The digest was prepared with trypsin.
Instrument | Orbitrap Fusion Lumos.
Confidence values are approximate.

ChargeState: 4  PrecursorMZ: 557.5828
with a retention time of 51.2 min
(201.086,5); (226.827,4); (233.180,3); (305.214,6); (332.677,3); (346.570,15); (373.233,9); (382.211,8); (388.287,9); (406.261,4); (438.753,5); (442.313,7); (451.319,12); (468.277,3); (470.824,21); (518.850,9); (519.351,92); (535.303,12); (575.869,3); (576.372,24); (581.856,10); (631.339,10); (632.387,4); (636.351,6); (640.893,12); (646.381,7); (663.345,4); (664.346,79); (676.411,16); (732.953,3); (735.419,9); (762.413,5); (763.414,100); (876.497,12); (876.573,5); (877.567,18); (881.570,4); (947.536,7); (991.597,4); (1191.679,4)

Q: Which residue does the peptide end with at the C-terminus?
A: Lysine (K).

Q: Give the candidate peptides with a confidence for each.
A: (+304.21)-TEEVIAENPGK(+304.21)K(+304.21)
Est. probability: 0.99

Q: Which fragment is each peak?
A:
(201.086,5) internal-AE; (226.827,4) ?; (233.180,3) ?; (305.214,6) whole tag; (332.677,3) ?; (346.570,15) y4^3+; (373.233,9) ?; (382.211,8) ?; (388.287,9) ?; (406.261,4) b1; (438.753,5) ?; (442.313,7) y2^2+; (451.319,12) y1; (468.277,3) ?; (470.824,21) y3^2+; (518.850,9) ?; (519.351,92) y4^2+; (535.303,12) b2; (575.869,3) ?; (576.372,24) y5^2+; (581.856,10) ?; (631.339,10) ?; (632.387,4) ?; (636.351,6) a3; (640.893,12) y6^2+; (646.381,7) ?; (663.345,4) ?; (664.346,79) b3; (676.411,16) y7^2+; (732.953,3) y8^2+; (735.419,9) a4; (762.413,5) ?; (763.414,100) b4; (876.497,12) b5; (876.573,5) ?; (877.567,18) ?; (881.570,4) ?; (947.536,7) b6; (991.597,4) ?; (1191.679,4) ?

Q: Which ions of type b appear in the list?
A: b1, b2, b3, b4, b5 and b6.

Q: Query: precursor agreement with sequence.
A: Calculation gives m/z 557.5833, hence an error of -0.9 ppm.